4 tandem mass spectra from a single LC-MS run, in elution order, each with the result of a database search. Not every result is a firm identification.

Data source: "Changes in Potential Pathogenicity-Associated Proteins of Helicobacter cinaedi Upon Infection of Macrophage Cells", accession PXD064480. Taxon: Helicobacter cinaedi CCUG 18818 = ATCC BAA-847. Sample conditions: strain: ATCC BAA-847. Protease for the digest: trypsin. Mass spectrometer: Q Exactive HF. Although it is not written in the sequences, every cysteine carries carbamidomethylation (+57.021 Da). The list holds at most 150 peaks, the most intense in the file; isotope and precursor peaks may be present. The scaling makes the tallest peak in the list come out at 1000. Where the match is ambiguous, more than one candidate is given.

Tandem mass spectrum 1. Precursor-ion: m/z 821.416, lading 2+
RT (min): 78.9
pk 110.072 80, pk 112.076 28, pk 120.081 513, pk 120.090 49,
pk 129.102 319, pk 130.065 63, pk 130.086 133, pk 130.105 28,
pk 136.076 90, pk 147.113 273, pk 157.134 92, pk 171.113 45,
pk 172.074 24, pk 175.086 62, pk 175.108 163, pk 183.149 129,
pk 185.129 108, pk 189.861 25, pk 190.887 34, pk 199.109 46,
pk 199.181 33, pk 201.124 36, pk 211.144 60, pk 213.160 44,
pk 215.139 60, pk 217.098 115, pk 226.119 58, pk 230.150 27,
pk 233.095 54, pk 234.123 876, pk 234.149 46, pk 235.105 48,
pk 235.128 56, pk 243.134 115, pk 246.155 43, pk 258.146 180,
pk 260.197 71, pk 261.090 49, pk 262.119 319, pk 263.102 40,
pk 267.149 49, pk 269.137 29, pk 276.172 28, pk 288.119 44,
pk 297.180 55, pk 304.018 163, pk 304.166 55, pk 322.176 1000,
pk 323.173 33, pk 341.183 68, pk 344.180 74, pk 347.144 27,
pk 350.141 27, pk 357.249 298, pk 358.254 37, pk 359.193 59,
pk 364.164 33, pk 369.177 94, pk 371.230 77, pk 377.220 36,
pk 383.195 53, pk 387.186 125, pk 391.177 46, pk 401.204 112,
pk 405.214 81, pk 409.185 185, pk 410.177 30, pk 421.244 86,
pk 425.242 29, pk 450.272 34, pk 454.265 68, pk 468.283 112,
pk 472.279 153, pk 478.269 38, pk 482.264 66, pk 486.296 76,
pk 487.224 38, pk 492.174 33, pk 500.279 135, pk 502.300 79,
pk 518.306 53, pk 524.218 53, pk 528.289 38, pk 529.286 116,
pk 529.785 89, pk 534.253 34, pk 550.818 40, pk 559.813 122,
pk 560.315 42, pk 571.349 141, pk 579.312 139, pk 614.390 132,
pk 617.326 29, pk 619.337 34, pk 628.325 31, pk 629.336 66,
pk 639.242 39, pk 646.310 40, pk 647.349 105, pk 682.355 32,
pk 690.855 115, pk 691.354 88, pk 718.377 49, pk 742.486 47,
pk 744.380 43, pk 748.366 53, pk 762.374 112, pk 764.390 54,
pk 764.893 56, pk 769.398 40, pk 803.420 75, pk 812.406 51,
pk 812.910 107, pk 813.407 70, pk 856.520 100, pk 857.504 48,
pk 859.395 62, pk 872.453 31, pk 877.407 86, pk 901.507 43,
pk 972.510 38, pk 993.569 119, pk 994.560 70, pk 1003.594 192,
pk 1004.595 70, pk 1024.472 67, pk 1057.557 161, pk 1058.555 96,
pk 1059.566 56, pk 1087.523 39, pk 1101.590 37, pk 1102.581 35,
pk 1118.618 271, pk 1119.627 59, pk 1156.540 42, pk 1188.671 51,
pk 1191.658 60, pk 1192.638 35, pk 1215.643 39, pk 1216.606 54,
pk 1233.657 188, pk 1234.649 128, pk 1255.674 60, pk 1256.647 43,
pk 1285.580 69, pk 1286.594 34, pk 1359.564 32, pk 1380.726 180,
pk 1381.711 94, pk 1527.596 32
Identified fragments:
120.081: imm F
129.102: y1-H2O
130.086: y1-NH3
130.105: y1-H2O isotope
147.113: y1
183.149: int. PI-CO
211.144: int. PI
230.150: int. KE-CO
234.123: a2
235.128: a2 isotope
258.146: int. KE
260.197: y2
262.119: b2
263.102: int. FD
357.249: y3
358.254: y3 isotope
391.177: b3-H2O
409.185: b3
468.283: y4-H2O
486.296: y4
492.174: int. DN[Deamidated]FN
500.279: int. NKKE
502.300: y8++
518.306: int. FNKK
524.218: b4
550.818: y9-H2O++
559.813: y9++
560.315: y9++ isotope
614.390: y5
617.326: y10++
639.242: b5
682.355: y11-NH3++
690.855: y11++
691.354: y11++ isotope
742.486: y6
748.366: b12++
764.390: y12++
764.893: y12++ isotope
812.406: precursor-H2O++
812.910: precursor-NH3++
813.407: precursor-NH3++ isotope
856.520: y7
1003.594: y8
1004.595: y8 isotope
1101.590: y9-NH3
1118.618: y9
1119.627: y9 isotope
1156.540: b9
1215.643: y10-H2O
1216.606: y10-NH3
1233.657: y10
1285.580: b10
1286.594: b10 isotope
1380.726: y11
Shortlist:
1. NFFDN[Deamidated]FNKKEPIK [secure]
Chemical formula: C77H112N18O22 | Species: Helicobacter cinaedi | Order taken from the database: none

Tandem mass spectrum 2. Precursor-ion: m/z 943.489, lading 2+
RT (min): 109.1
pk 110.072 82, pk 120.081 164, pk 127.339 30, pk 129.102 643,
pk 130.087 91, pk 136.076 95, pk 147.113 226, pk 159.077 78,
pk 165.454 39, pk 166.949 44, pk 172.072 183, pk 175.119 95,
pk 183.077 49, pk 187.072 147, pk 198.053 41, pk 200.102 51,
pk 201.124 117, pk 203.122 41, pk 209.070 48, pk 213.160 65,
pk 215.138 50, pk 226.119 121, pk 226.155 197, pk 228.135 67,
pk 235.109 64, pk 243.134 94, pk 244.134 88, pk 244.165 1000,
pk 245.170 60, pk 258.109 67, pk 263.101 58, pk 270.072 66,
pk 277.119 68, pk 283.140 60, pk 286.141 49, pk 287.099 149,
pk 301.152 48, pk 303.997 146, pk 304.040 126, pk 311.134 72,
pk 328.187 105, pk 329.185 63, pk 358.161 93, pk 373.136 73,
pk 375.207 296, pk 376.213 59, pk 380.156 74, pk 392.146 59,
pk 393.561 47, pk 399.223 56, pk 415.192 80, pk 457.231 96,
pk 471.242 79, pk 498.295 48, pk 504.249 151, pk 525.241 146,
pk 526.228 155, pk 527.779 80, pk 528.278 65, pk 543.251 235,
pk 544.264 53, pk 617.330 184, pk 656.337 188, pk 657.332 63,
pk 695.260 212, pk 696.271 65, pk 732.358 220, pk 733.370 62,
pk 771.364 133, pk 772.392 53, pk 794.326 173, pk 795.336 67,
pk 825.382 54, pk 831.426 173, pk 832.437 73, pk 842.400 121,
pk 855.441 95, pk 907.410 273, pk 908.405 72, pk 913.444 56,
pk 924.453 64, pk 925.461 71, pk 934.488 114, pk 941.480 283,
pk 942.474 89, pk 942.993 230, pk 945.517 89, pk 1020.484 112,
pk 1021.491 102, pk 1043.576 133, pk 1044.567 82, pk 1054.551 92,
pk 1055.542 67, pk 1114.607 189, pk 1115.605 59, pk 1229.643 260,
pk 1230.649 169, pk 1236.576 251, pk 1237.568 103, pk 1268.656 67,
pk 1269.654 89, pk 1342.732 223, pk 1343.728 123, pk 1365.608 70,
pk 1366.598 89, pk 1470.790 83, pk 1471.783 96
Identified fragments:
129.102: y1-H2O
130.087: y1-NH3
147.113: y1
159.077: int. DA-CO
172.072: b2
187.072: int. DA
213.160: int. VL
215.138: int. IE-CO
226.155: y2-H2O
243.134: int. IE
244.165: y2
245.170: y2 isotope
270.072: b3-NH3
286.141: int. DAV
287.099: b3
301.152: int. GDK
328.187: int. LVD
358.161: int. DIE
375.207: y3
376.213: y3 isotope
399.223: int. LDAV
415.192: b4
457.231: int. VDIE
471.242: b9++
504.249: y4
525.241: b5-H2O
526.228: b5-NH3
527.779: b10++
528.278: b10++ isotope
543.251: b5
617.330: y5
656.337: b6
732.358: y6
771.364: b7
825.382: b8-NH3
831.426: y7
832.437: y7 isotope
842.400: b8
924.453: b9-NH3
925.461: b9-NH3 isotope
934.488: precursor-NH3++
941.480: b9
942.993: precursor++
1043.576: y9
1054.551: b10
1114.607: y10
1115.605: y10 isotope
1229.643: y11
1230.649: y11 isotope
1268.656: b12
1269.654: b12 isotope
1342.732: y12
1343.728: y12 isotope
1470.790: y13
1471.783: y13 isotope
Shortlist:
1. NGDKQLDAVLVDIEMPK picked at isotope +1 [secure]
Chemical formula: C81H137N21O28S | Species: Helicobacter cinaedi | Order taken from the database: N1-G2

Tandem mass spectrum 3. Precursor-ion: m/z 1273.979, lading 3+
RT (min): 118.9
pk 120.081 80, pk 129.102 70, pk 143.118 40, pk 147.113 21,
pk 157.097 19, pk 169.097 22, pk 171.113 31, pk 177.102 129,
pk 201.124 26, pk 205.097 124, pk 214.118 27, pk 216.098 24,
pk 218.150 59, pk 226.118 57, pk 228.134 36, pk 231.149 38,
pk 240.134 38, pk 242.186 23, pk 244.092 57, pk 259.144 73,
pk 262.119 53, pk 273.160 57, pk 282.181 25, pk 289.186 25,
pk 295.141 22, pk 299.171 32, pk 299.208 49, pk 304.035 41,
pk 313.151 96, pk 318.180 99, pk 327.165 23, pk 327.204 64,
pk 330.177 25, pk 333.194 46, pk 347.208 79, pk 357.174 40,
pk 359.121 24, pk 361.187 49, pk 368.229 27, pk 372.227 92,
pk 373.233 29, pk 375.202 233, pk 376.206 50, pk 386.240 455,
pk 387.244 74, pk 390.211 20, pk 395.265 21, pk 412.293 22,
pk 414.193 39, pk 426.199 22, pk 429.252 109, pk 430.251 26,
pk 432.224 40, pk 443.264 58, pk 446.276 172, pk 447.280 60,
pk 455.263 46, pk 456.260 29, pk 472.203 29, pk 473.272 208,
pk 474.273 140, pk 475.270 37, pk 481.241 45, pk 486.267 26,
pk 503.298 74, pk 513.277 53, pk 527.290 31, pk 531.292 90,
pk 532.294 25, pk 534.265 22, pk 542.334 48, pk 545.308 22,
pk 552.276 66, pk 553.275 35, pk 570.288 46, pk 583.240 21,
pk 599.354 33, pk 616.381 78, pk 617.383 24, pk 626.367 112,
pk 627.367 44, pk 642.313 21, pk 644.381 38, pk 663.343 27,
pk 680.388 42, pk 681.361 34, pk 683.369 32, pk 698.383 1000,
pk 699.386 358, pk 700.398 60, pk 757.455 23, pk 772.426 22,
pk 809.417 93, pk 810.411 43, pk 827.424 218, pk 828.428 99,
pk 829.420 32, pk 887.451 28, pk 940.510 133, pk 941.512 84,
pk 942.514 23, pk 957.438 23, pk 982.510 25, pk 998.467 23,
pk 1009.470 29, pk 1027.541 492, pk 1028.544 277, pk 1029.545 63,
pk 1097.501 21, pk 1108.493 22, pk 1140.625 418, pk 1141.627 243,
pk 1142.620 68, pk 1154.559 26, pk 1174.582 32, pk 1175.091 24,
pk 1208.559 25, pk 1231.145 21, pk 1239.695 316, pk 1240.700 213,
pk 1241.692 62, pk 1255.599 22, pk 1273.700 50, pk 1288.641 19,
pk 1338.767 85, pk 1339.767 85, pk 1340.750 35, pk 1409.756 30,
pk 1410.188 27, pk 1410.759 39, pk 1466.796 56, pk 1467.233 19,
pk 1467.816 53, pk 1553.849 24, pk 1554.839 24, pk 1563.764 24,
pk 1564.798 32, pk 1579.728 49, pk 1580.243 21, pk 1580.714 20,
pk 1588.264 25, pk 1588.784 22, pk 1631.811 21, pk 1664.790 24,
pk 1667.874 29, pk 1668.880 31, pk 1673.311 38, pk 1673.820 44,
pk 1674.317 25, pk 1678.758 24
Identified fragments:
120.081: imm F
129.102: y1-H2O
143.118: int. LG-CO
147.113: y1
157.097: int. GV
169.097: int. PA
171.113: int. LG
177.102: a2
201.124: y2-NH3
205.097: b2
214.118: int. GVG
216.098: int. QS
218.150: y2
226.118: int. PQ
228.134: y5-H2O++
240.134: int. PAA
242.186: int. LK
244.092: int. QD
289.186: y3
295.141: int. PQS-H2O
299.171: int. GIQ
313.151: int. PQS
318.180: b3
327.165: int. SPAA
327.204: int. LGVG
347.208: a4
357.174: int. IQD
359.121: int. NED
368.229: y4-H2O
375.202: b4
376.206: b4 isotope
386.240: y4
387.244: y4 isotope
455.263: y5-H2O
456.260: b5-H2O
472.203: int. DINE
473.272: y5
474.273: y5 isotope
481.241: int. PQSPA
503.298: a6
513.277: b6-H2O
531.292: b6
532.294: b6 isotope
552.276: int. PQSPAA
553.275: int. PQSPAA isotope
616.381: a7
617.383: a7 isotope
626.367: b7-H2O
627.367: b7-H2O isotope
644.381: b7
681.361: y7-NH3
698.383: y7
699.386: y7 isotope
809.417: y8-H2O
827.424: y8
828.428: y8 isotope
940.510: y9
941.512: y9 isotope
942.514: y9 2nd isotope
1027.541: y10
1028.544: y10 isotope
1029.545: y10 2nd isotope
1140.625: y11
1141.627: y11 isotope
1174.582: y23++
1175.091: y23++ isotope
1239.695: y12
1240.700: y12 isotope
1288.641: y25++
1338.767: y13
1339.767: y13 isotope
1410.188: y27++
1553.849: y16
1554.839: y16 isotope
1588.264: y30++
1673.311: y32++
1673.820: y32++ isotope
1674.317: y32++ 2nd isotope
Shortlist:
1. GFLGVGIQDINEDLKESYGDN[Deamidated]SGAVVISLEPQSPAAK picked at isotope +1 [uncertain]
2. GFLGVGIQDINEDLKESYGDNSGAVVISLEPQSPAAK picked at isotope +2 [outside chance]
3. GFLGVGIQDIN[Deamidated]EDLKESYGDNSGAVVISLEPQSPAAK picked at isotope +1 [outside chance]
The 1 Da shift has two readings: isotope or deamidation.
Species: Helicobacter cinaedi

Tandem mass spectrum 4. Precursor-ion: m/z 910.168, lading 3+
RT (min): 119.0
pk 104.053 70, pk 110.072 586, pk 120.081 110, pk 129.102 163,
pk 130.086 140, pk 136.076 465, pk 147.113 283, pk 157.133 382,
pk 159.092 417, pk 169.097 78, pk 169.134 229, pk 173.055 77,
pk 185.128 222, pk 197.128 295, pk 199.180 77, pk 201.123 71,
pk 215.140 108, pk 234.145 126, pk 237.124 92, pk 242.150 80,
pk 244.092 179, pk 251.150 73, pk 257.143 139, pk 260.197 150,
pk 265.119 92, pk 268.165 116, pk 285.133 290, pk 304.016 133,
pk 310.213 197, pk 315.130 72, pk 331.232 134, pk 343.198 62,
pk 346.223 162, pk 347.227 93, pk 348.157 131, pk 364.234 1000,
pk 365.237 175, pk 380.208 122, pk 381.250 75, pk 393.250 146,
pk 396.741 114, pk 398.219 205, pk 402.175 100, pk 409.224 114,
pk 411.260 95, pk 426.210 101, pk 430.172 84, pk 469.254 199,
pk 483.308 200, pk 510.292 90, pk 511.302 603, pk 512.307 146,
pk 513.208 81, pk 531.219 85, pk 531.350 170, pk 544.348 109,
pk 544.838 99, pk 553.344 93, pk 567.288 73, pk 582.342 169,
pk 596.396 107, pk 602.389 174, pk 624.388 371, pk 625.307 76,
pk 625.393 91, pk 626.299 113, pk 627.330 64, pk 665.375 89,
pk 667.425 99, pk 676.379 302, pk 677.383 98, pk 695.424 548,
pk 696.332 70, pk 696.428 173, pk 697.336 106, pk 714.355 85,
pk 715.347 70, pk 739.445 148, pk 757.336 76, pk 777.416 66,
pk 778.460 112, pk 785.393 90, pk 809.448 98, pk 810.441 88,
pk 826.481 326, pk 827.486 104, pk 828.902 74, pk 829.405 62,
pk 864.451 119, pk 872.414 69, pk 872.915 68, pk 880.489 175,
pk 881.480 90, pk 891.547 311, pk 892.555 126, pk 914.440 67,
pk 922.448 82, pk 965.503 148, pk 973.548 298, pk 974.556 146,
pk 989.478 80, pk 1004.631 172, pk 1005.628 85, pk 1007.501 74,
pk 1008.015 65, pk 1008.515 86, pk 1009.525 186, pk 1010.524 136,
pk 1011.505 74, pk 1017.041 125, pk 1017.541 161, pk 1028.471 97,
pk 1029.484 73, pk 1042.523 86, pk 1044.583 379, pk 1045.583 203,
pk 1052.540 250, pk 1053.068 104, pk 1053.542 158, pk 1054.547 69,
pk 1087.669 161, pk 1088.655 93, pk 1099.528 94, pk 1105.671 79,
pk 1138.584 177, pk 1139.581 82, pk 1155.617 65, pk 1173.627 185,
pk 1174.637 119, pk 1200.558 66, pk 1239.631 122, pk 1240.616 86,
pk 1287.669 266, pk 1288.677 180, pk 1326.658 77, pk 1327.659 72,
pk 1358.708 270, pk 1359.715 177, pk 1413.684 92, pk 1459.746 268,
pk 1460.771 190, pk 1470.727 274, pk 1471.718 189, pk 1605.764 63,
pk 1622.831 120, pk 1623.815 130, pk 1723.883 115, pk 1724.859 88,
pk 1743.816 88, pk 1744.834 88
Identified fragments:
110.072: imm H
120.081: imm F
129.102: y1-H2O
130.086: y1-NH3
136.076: imm Y
147.113: y1
157.133: int. IA-CO
169.097: int. AP
169.134: int. PV-CO
185.128: int. IA
197.128: int. PV
199.180: a2
201.123: int. SL
215.140: int. LT
237.124: int. TY-CO
244.092: int. NE
251.150: int. LH
260.197: y2
265.119: int. TY
268.165: int. APV
285.133: int. HF
310.213: int. PVL
315.130: int. ANE
331.232: y3
343.198: int. ASLA
346.223: b3-H2O
348.157: int. EAF
364.234: b3
365.237: b3 isotope
381.250: int. IAPV
396.741: b7++
398.219: int. LHF
411.260: int. PVLT
469.254: int. HFIA
483.308: a4
511.302: b4
512.307: b4 isotope
531.350: y5
553.344: b10++
596.396: a5
602.389: y6
624.388: b5
625.393: b5 isotope
667.425: a6
695.424: b6
696.428: b6 isotope
739.445: y7
809.448: y8-NH3
826.481: y8
827.486: y8 isotope
891.547: b8
892.555: b8 isotope
973.548: y9
974.556: y9 isotope
1004.631: b9
1005.628: b9 isotope
1017.041: y19++
1017.541: y19++ isotope
1044.583: y10
1045.583: y10 isotope
1087.669: b10-H2O
1105.671: b10
1155.617: y11-H2O
1173.627: y11
1174.637: y11 isotope
1287.669: y12
1288.677: y12 isotope
1358.708: y13
1359.715: y13 isotope
1459.746: y14
1622.831: y15
1723.883: y16
Shortlist:
1. LLHFIAPVLTYTANEAFSHASLAIK picked at isotope +1 [secure]
Chemical formula: C129H199N31O34 | Species: Helicobacter cinaedi | Order taken from the database: L1-H3, S21-L22